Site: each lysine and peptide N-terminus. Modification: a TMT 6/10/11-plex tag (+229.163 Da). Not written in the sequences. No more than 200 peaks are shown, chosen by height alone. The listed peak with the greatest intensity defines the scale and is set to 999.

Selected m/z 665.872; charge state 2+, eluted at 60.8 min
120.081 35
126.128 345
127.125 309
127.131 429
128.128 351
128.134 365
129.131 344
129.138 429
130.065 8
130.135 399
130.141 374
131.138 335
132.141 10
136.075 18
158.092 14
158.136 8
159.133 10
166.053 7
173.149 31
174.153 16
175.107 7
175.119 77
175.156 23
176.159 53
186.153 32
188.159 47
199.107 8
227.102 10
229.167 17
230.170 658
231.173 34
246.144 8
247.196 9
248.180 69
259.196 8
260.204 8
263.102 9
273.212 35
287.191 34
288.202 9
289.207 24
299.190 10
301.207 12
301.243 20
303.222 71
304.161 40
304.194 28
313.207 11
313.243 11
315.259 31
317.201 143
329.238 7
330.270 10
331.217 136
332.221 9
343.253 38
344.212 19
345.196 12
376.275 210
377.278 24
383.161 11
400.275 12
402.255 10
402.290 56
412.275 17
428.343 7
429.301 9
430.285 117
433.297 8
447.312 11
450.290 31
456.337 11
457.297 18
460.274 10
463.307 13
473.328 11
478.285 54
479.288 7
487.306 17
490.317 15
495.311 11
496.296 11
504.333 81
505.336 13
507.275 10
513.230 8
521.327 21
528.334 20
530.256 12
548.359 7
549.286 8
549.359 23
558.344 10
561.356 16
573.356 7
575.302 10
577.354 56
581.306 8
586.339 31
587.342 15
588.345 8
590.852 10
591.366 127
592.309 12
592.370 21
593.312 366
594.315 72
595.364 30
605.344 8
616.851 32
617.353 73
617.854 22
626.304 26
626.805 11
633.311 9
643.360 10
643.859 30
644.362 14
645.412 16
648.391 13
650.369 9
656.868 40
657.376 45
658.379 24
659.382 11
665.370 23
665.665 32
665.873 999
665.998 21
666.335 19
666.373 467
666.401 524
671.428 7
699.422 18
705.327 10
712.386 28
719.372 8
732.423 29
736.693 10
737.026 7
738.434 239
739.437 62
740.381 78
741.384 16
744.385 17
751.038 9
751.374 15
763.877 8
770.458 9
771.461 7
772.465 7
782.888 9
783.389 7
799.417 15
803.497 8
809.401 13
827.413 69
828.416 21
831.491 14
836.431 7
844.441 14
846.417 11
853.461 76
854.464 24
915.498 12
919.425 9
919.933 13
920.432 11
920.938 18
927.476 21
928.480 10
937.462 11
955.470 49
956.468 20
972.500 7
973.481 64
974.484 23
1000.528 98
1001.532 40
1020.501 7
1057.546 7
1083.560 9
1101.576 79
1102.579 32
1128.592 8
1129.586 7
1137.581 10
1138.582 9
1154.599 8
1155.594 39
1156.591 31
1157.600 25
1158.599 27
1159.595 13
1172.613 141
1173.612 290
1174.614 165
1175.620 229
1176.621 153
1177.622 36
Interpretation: TFDFSQK 0.99
Monoisotopic mass: 1329.7334 Da
Intensity explained: 66%
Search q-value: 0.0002
Protein: Intermembrane lipid transfer protein Vps13D (Vps13D, Q9VU08)
Measured neutral mass: 1329.729 Da
Marked peaks:
120.081: immonium F
126.128: reporter
127.125: reporter
127.131: reporter
128.128: reporter
128.134: reporter
129.131: reporter
129.138: reporter
130.135: reporter
130.141: reporter
131.138: reporter
132.141: reporter M+1
230.170: intact tag
231.173: intact tag M+1
303.222: a1
331.217: b1
332.221: b1 M+1
376.275: y1
377.278: y1 M+1
450.290: a2
460.274: b2-H2O
478.285: b2
479.288: b2 M+1
487.306: y2-NH3
504.333: y2
505.336: y2 M+1
573.356: y3-H2O
575.302: b3-H2O
591.366: y3
592.370: y3 M+1
593.312: b3
594.315: b3 M+1
656.868: precursor-H2O++
657.376: precursor-H2O++ M+1
665.873: precursor++
666.373: precursor++ M+1
712.386: a4
738.434: y4
739.437: y4 M+1
740.381: b4
741.384: b4 M+1
799.417: a5
809.401: b5-H2O
827.413: b5
828.416: b5 M+1
836.431: y5-NH3
853.461: y5
854.464: y5 M+1
927.476: a6
928.480: a6 M+1
937.462: b6-H2O
955.470: b6
956.468: b6 M+1
1000.528: y6
1001.532: y6 M+1

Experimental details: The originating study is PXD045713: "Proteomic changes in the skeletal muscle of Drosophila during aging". The analysed material came from Drosophila melanogaster. Experimental condition: run type: fraction series; strain: w1118; material: thorax (skeletal muscle), male; mixed conditions: age 1 week and 8 weeks; fraction: 1. Proteins were subjected to digestion with trypsin. Instrument: Orbitrap Fusion; fragmentation: HCD.